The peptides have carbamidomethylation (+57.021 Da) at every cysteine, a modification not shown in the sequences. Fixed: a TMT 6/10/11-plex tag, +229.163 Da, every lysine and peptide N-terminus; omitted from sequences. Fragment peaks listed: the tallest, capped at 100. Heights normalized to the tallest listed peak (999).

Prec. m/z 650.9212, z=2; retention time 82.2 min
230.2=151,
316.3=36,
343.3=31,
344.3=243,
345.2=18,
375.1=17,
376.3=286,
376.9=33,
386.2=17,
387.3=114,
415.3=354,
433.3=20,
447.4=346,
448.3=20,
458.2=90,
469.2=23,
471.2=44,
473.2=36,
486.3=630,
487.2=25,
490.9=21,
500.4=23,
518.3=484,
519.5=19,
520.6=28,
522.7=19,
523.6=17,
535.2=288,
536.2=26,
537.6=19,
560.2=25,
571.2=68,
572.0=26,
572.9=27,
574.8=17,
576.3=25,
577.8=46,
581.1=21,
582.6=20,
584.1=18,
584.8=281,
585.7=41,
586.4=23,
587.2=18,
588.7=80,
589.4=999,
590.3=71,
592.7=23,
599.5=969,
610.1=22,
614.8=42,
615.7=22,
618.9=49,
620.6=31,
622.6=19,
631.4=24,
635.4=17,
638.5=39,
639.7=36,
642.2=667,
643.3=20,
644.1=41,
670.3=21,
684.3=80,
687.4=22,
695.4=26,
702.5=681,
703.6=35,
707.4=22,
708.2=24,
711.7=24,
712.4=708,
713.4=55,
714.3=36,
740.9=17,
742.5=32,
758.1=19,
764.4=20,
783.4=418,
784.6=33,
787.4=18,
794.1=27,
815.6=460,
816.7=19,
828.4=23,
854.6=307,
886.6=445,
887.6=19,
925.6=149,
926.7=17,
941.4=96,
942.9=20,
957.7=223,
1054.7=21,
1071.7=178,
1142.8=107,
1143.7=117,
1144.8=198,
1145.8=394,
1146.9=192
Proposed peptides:
1) NAALIAAAK, 99%
Theoretical neutral mass: 1299.8280 Da | Share of listed intensity explained: 71% | Bonds covered: 8 of 8 | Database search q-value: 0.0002 | Taxon: Paratrimastix pyriformis | Order not fixed by the main ion series: none
Assignments: y1+ 376.3; y2+ 447.4; y3+ 518.3; y4+ 589.4; y5+ 702.5; y6+ 815.6; y7+ 886.6; y8+ 957.7; b1+ 344.3; b2+ 415.3; b3+ 486.3; b4+ 599.5; b5+ 712.4; b6+ 783.4; b7+ 854.6; b8+ 925.6; y3-H2O+ 500.4; b3-NH3+ 469.2; b5-NH3+ 695.4; a1+ 316.3; a2+ 387.3; a3+ 458.2; precursor-H2O++ 642.2; y2+ iso1 448.3; b3+ iso1 487.2; y4+ iso1 590.3; y5+ iso1 703.6; b5+ iso1 713.4; b6+ iso1 784.6; y6+ iso1 816.7; y7+ iso1 887.6; b8+ iso1 926.7

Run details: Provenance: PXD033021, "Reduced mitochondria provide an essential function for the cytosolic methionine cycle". Sample species: Paratrimastix pyriformis. Experimental condition: material: cells; tmt channels: differential centrifugation subcellular fractions (LOPIT). The protease here was trypsin. The measurements used Orbitrap Fusion as the mass spectrometer and CID for fragmentation. MS2 resolution: low (0.5 m/z tolerance).